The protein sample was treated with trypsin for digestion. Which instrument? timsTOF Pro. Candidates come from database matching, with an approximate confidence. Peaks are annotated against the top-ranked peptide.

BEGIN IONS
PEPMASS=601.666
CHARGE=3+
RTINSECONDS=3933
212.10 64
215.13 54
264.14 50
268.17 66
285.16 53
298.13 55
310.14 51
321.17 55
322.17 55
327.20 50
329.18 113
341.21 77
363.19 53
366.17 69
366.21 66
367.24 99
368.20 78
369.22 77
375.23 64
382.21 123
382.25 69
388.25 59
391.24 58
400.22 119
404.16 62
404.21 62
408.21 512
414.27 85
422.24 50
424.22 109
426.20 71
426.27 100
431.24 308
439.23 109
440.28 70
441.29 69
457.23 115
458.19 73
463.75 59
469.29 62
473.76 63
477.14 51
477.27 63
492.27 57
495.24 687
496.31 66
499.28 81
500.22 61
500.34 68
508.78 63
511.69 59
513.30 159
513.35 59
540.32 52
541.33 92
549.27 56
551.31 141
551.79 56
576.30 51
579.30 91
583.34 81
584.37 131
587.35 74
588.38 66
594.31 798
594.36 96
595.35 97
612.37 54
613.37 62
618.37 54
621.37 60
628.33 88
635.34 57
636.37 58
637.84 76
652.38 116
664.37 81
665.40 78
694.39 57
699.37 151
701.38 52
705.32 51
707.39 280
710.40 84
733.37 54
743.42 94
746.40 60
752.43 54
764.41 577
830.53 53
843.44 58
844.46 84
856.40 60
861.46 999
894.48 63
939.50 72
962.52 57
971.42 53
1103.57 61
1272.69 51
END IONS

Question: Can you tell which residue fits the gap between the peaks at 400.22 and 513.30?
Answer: The difference is 113.08, which corresponds to leucine or isoleucine (L/I), residue mass 113.08.

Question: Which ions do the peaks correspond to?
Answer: 321.17 y3 +SSK, 408.21 y4 +S, 495.24 y5 +S, 594.31 y6 +V, 707.39 y7 +I, 764.41 y8 +G, 861.46 y9 +P, 431.24 y9(2+), 962.52 y10 +T, 400.22 b4, 513.30 b5 +L, 612.37 b6 +V, 576.30 y6-H2O, 746.40 y8-H2O, 422.24 y9-H2O(2+), 1103.57 y12-NH3, 551.79 y12-H2O(2+), 1272.69 y14-H2O, 268.17 b3-H2O, 382.21 b4-H2O, 594.36 b6-H2O, 595.35 b6-NH3, 665.40 b7-H2O, 752.43 b8-H2O, 329.18 int TLN, 367.24 int PGIV

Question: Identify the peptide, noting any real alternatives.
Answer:
  ATLNLVASATPGIVSSSSK (confidence 99%)

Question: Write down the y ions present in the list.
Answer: y3, y4, y5, y6, y7, y8, y9 and y10.

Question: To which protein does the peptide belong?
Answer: Alpha-2-macroglobulin-like (A0A8C1LE88, Cyprinus carpio), residues 435 to 453; it is shared, with other genes numbering 12.